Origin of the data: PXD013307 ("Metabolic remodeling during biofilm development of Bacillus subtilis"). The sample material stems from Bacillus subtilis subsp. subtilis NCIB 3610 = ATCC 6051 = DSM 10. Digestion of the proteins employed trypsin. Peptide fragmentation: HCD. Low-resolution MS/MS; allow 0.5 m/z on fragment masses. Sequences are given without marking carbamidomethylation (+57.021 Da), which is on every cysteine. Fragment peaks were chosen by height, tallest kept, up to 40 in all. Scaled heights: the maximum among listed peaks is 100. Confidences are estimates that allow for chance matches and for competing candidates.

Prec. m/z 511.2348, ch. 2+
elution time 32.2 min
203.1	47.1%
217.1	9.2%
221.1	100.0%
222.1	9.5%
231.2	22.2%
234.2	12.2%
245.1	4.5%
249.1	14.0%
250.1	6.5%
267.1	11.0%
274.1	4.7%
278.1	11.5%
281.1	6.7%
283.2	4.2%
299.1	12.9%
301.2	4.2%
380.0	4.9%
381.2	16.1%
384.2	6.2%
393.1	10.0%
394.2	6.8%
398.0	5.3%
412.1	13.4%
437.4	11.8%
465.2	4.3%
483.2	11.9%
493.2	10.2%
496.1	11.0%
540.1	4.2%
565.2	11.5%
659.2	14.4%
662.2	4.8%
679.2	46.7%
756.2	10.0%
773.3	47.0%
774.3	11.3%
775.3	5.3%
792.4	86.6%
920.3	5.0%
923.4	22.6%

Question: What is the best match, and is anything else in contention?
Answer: TFNYDFSK (0.99)

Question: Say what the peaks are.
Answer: a2 at 221.1, y6 at 773.3, b2-H2O at 231.2, y3 at 381.2, y5 at 659.2, b2 at 249.1, y2 at 234.2, y6 iso1 at 774.3, y4 at 496.1, y6-NH3 at 756.2, y2-NH3 at 217.1, y7 at 920.3

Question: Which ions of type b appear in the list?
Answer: b2.

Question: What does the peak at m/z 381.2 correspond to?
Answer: That's y3 at m/z 381.2, in other words the last 3 residues (FSK), charge 1+.